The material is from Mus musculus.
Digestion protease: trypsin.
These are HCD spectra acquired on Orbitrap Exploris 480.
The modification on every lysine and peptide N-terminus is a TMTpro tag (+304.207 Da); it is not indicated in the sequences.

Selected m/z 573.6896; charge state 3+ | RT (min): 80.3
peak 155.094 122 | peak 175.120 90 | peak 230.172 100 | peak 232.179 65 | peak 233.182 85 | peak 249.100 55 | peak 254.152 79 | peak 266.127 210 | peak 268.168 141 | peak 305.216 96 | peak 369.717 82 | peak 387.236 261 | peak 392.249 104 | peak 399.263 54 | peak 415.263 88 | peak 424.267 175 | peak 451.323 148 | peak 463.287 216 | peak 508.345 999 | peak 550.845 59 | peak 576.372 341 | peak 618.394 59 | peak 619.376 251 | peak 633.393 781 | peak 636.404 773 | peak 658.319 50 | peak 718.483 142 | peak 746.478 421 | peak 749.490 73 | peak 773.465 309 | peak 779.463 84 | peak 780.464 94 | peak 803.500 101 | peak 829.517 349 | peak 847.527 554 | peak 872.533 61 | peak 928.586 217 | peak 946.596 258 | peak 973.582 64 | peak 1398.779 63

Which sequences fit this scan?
{"SALGITVHQGK": "99%"}

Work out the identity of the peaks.
m/z 451.323: y1
m/z 508.345: y2
m/z 636.404: y3
m/z 773.465: y4
m/z 387.236: y4^2
m/z 872.533: y5
m/z 973.582: y6
m/z 392.249: b1
m/z 463.287: b2
m/z 576.372: b3
m/z 633.393: b4
m/z 746.478: b5
m/z 847.527: b6
m/z 946.596: b7
m/z 618.394: y3-H2O
m/z 619.376: y3-NH3
m/z 829.517: b6-H2O
m/z 928.586: b7-H2O
m/z 718.483: a5
m/z 266.127: int. HQ
m/z 305.216: intact tag

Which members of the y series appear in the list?
y1, y2, y3, y4, y5 and y6.